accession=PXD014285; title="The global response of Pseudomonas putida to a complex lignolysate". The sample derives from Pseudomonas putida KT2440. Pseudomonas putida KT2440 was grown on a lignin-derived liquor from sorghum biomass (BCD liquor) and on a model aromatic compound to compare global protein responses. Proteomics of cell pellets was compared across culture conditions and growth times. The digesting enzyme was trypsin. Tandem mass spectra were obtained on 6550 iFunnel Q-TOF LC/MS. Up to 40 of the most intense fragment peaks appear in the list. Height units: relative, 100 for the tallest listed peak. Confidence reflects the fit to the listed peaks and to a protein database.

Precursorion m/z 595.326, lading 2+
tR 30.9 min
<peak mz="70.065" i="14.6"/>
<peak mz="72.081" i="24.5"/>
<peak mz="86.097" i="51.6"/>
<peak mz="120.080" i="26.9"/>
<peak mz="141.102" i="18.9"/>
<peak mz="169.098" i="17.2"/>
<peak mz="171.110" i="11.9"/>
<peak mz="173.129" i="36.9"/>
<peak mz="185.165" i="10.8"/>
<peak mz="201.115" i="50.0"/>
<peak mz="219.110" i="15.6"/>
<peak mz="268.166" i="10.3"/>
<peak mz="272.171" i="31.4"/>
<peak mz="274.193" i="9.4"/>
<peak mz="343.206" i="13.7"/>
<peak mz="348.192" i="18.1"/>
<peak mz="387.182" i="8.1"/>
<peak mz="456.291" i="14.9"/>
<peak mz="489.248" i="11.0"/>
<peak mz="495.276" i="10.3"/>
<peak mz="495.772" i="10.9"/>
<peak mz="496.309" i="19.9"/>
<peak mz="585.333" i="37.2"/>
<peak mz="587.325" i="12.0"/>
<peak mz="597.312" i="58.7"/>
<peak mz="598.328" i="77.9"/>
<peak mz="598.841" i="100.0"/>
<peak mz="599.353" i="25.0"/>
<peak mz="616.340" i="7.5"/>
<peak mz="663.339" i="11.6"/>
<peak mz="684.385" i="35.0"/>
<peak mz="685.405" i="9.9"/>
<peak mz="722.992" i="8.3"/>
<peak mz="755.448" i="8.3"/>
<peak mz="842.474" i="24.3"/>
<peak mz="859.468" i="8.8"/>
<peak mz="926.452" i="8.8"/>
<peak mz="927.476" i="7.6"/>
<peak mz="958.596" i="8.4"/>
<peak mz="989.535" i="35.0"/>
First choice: SLFSAVELAPR (99%)
PTMs: none
Elemental formula: C54H88N14O16
Cleavages seen: 7 of 10
Protein match: Aminotransferase (tyrB, Q88LG1)
Residues: 2-12
Precursor neutral mass: 1188.637 Da
Interpreted peaks: 70.065 -> imm. P, 72.081 -> imm. V, 86.097 -> imm. L/I, 120.080 -> imm. F, 173.129 -> a2, 272.171 -> y2, 343.206 -> y3, 348.192 -> b3, 456.291 -> y4, 495.276 -> y9 2+, 585.333 -> y5, 587.325 -> b6-H2O, 755.448 -> y7, 842.474 -> y8, 989.535 -> y9